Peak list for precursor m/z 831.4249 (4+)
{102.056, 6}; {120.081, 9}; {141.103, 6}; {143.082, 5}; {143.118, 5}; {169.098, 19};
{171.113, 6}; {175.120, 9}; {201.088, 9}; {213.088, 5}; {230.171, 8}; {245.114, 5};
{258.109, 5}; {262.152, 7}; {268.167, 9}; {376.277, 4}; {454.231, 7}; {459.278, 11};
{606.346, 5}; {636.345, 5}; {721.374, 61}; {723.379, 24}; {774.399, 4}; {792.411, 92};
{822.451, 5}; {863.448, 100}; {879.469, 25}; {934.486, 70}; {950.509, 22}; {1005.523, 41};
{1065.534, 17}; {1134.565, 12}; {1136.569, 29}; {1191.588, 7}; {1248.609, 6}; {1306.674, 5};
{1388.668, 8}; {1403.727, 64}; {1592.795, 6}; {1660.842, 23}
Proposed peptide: [TMT6plex]-GTAFDAAAAEGGSAAVETLPAVADAGVSQFVSR 99%
PTMs: a TMT 6/10/11-plex tag on the N-terminus; Monoisotopic mass: 3321.6680 Da; Mass error: +0.7 ppm; Share of listed intensity explained: 94%; From protein: Electron transfer flavoprotein subunit alpha (fixB, Q0KDF9); Residues: 149-181; Precursor neutral mass: 3321.670 Da
Matched peaks:
b(7) 863.448
b(6) 792.411
b(8) 934.486
y(14) 1403.727
b(5) 721.374
b(9) 1005.523
y(11) 1136.569
y(8) 879.469
y(6) 723.379
y(9) 950.509
PA internal 169.098
y(10) 1065.534
b(10) 1134.565
b(3) 459.278
y(1) 175.120
imm. F 120.081
PAV internal 268.167
AE internal 201.088
whole tag 230.171
b(14)-H2O 1388.668
PAVAD internal 454.231
b(11) 1191.588
y(2) 262.152
PA-CO internal 141.103
AV internal 171.113
b(12) 1248.609
imm. E 102.056
AA internal 143.082
DAA internal 258.109
y(7) 822.451
y(5) 636.345
y(13) 1306.674
AV-CO internal 143.118
b(4) 606.346
b(6)-H2O 774.399

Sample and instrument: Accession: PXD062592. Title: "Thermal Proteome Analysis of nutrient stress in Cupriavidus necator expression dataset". Sample origin: Cupriavidus necator H16. The sample was digested using trypsin. Mass spectrometer used: Q Exactive. Charge deconvolution was applied to those fragments whose charge was readable.